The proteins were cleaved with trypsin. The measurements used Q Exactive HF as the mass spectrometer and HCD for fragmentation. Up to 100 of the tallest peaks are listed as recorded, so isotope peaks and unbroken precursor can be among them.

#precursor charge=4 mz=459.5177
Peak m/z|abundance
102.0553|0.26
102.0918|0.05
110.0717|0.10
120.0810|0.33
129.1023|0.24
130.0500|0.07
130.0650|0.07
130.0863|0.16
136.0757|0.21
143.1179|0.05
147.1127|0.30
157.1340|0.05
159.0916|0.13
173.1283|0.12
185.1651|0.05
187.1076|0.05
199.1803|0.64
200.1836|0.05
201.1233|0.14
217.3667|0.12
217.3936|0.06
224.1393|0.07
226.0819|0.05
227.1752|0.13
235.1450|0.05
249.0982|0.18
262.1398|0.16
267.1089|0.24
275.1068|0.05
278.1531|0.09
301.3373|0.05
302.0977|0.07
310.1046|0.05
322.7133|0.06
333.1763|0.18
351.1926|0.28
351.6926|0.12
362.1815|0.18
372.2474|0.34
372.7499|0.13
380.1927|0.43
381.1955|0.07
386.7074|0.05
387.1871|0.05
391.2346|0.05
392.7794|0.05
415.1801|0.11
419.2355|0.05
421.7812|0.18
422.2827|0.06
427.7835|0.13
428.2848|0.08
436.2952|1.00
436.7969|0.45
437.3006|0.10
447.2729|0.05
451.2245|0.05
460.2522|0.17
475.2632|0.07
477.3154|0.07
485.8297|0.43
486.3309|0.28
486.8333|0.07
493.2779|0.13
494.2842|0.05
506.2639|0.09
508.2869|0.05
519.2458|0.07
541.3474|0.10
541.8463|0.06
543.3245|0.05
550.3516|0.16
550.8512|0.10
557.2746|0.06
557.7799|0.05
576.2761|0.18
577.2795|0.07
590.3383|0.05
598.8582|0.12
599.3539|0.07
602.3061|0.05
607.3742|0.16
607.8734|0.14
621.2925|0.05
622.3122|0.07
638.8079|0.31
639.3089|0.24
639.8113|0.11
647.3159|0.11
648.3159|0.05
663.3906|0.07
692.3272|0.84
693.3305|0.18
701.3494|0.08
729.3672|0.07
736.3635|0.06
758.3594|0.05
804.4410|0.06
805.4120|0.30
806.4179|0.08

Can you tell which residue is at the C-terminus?
Residue: lysine (K).

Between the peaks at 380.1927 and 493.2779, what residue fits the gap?
Spacing 113.0852 -> leucine or isoleucine (L/I), residue mass 113.0841.

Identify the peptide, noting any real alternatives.
EHLIENEVSILRRVK
How sure: confident

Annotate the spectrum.
y1 at 147.1127 | y6++ at 392.7794 | y7++ at 436.2952 | y8++ at 485.8297 | y9++ at 550.3516 | y10++ at 607.3742 | b2 at 267.1089 | b3 at 380.1927 | b4 at 493.2779 | b6 at 736.3635 | y1-H2O at 129.1023 | y1-NH3 at 130.0863 | y7-NH3++ at 427.7835 | y8-NH3++ at 477.3154 | y10-NH3++ at 598.8582 | b2-H2O at 249.0982 | b3-H2O at 362.1815 | b4-H2O at 475.2632 | a1 at 102.0553 | H immonium at 110.0717 | b3 isotope at 381.1955 | y7-NH3++ isotope at 428.2848 | y7++ isotope at 436.7969 | y7++ 2nd isotope at 437.3006 | y8++ isotope at 486.3309 | y8++ 2nd isotope at 486.8333 | b4 isotope at 494.2842 | y9++ isotope at 550.8512 | y10++ isotope at 607.8734
Probable second peptide in the scan: IIADDLMK [z=2] - b2 at 227.1752 | y2 at 278.1531 | y3 at 391.2346 | y4 at 506.2639 | y5 at 621.2925 | y6 at 692.3272 | y7 at 805.4120